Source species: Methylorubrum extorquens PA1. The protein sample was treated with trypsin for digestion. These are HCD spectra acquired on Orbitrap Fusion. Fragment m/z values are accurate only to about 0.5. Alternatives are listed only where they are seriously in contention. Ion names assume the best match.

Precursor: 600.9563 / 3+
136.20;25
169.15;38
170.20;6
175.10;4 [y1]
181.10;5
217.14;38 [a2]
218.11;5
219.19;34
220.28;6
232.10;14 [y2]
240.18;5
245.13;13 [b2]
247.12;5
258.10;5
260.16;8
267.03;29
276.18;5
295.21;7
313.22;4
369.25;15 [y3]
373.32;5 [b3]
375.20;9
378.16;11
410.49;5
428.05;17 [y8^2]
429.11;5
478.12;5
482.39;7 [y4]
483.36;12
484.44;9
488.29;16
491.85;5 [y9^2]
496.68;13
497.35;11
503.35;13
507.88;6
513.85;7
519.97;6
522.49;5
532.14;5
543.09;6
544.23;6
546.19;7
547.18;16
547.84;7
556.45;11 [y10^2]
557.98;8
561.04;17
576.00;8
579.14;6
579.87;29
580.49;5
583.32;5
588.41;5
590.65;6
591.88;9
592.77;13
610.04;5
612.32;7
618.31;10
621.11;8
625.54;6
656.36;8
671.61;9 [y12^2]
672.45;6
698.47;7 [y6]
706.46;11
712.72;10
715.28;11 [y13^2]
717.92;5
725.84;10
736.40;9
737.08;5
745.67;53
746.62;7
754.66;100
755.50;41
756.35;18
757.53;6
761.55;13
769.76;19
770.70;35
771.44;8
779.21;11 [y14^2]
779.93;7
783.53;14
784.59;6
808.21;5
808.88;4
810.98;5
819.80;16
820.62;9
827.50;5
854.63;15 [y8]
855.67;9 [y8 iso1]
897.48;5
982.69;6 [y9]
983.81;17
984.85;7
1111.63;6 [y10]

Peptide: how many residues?
Residue count: 16.

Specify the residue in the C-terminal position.
R, arginine.

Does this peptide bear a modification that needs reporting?
No, none.

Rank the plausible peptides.
LMQSTEEQVGSEIHGR, probability 99%

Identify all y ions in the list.
y1, y2, y3, y4, y6, y8, y9, y10, y12, y13 and y14.